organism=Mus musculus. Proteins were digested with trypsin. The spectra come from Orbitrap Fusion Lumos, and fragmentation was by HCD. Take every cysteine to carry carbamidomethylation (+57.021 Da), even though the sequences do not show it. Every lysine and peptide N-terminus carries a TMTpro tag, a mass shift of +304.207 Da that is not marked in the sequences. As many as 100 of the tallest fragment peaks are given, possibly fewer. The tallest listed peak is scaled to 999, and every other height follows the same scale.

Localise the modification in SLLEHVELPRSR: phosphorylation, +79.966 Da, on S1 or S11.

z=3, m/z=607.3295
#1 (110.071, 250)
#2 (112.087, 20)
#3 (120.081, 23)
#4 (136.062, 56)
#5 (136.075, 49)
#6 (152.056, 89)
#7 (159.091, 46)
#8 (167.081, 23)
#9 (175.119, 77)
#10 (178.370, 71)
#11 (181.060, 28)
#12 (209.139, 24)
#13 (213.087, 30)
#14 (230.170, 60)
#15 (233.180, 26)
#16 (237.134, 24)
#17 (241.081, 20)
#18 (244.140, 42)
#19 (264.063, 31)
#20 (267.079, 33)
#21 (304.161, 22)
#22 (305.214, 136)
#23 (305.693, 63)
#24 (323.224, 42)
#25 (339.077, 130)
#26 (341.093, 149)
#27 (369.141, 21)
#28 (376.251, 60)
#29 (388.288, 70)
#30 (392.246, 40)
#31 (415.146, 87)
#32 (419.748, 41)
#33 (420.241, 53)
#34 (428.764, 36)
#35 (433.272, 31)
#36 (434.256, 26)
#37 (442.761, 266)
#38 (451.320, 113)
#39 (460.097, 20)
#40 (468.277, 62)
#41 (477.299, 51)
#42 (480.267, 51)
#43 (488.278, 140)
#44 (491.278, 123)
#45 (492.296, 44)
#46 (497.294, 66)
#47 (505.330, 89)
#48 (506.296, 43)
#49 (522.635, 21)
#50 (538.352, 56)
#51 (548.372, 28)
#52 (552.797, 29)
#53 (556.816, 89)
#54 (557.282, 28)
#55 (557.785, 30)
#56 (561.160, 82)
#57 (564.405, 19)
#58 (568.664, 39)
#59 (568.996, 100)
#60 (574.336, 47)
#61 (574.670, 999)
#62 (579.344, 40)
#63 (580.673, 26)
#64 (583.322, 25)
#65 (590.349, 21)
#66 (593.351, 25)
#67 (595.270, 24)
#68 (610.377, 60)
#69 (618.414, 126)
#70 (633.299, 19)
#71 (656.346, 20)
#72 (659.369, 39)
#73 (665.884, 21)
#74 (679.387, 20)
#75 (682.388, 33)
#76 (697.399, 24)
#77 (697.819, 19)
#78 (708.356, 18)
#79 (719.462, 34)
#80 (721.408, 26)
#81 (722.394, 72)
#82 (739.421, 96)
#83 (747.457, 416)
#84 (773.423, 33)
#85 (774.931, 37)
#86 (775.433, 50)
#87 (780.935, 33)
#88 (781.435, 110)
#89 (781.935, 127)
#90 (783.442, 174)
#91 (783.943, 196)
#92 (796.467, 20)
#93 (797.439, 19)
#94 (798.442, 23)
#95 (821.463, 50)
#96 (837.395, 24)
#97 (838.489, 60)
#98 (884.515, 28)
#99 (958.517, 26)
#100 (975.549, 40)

There is a fit between b5²⁺ at 442.761, b3 at 618.414 and b4 at 747.457 and S11, and none between b5²⁺ at 442.761, b3 at 618.414 and b4 at 747.457 and S1. SLLEHVELPRS[+79.9663]R, modified at S11.

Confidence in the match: 0.99
Peaks accounted for: 110.071 = immonium H | 112.087 = immonium R-NH3 | 175.119 = y1 | 209.139 = int(HV-CO) | 237.134 = int(HV) | 244.140 = y2-H3PO4 | 305.214 = intact tag | 305.693 = y5-H3PO4²⁺ | 392.246 = b1 | 419.748 = y7-H3PO4²⁺ | 442.761 = b5²⁺ | 488.278 = y8-H3PO4²⁺ | 492.296 = b6²⁺ | 497.294 = y4-H3PO4 | 505.330 = b2 | 552.797 = y9-H3PO4²⁺ | 556.816 = b7²⁺ | 574.670 = p-H3PO4³⁺ | 595.270 = y4 | 610.377 = y5-H3PO4 | 618.414 = b3 | 665.884 = y11-H3PO4²⁺ | 708.356 = y5 | 719.462 = a4 | 739.421 = y6-H3PO4 | 747.457 = b4 | 837.395 = y6 | 838.489 = y7-H3PO4 | 884.515 = b5 | 975.549 = y8-H3PO4